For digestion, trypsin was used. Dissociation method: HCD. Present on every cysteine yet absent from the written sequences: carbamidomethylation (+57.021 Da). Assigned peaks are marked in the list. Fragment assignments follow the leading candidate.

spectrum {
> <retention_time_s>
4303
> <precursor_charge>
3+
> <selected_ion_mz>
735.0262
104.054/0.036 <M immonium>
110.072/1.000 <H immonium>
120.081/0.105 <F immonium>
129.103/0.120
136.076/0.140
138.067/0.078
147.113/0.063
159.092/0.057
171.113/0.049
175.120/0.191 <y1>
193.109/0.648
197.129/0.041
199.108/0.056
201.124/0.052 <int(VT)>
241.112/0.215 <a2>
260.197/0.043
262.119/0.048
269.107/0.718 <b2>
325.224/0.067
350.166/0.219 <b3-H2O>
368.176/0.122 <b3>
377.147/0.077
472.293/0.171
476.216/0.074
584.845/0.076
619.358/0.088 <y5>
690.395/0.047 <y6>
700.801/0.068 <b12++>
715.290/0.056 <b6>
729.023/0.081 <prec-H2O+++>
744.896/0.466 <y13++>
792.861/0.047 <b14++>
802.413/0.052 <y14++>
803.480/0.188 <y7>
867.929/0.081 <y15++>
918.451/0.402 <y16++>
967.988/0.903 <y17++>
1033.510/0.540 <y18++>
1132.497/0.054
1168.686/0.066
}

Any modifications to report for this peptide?
Negative.

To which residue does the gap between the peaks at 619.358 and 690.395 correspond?
They sit 71.037 apart, and that matches alanine (A) (residue mass 71.037).

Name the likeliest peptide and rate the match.
HMVTMDGVREEDLAPFSLR, very high